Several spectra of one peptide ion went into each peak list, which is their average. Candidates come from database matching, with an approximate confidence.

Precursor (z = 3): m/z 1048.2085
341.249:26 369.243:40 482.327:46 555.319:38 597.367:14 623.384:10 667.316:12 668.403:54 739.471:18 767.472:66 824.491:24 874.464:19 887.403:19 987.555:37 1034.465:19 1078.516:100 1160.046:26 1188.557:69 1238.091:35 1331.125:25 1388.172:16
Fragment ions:
341.249  a(4)
369.243  b(4)
482.327  b(5)
667.316  y(6)
668.403  b(6)
739.471  a(7)
767.472  b(7)
824.491  b(8)
887.403  y(8)
987.555  b(9)
1034.465  y(9)
1078.516  y(22)++
1160.046  y(23)++
1188.557  y(24)++
1238.091  y(25)++
1331.125  y(26)++
Proposed peptides:
- IAAILWVGYPGEAGGAAIADVLFGYHNPSGR	highly likely, 90%
Mods: none
Formula: C146H216N38O40
Calculated monoisotopic mass: 3141.6036 Da
Share of listed intensity explained: 86%
Bonds covered: 9 of 30
Residues the ladder does not order: I1-I4, P10-L22, G24-Y25, H26-R31

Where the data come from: The sample was prepared from Zea mays. For these spectra the fragmentation method was CID.